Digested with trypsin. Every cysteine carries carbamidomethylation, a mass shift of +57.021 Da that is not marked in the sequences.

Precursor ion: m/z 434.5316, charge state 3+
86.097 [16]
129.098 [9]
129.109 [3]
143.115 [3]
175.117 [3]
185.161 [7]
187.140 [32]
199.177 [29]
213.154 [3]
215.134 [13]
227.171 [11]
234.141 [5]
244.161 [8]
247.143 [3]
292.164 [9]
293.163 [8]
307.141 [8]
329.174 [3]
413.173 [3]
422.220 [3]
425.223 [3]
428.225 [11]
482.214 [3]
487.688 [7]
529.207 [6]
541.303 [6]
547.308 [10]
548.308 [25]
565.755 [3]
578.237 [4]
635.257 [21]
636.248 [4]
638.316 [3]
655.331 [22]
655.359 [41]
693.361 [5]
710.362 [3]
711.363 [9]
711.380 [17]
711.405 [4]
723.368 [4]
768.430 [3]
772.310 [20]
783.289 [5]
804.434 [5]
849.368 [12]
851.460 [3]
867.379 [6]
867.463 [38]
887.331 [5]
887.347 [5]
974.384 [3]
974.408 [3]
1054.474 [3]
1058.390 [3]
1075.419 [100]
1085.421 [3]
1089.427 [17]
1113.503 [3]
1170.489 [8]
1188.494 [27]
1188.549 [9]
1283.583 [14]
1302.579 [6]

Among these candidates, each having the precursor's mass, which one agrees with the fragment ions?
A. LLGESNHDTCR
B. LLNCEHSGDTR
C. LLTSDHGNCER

C; LLTSDHGNCER. For the b and y ions, the match counts are 4 for A, 4 for B and 10 for C.

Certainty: 99%
Peak labels:
y1+: 175.117
y4+: 578.237
y5+: 635.257
y6+: 772.310
y7+: 887.347
y8+: 974.384
y8++: 487.688
y9+: 1075.419
y10+: 1188.494
b2+: 227.171
y9-NH3+: 1058.390
y9-H2O++: 529.207
y10-H2O+: 1170.489
a2+: 199.177
immonium L/I: 86.097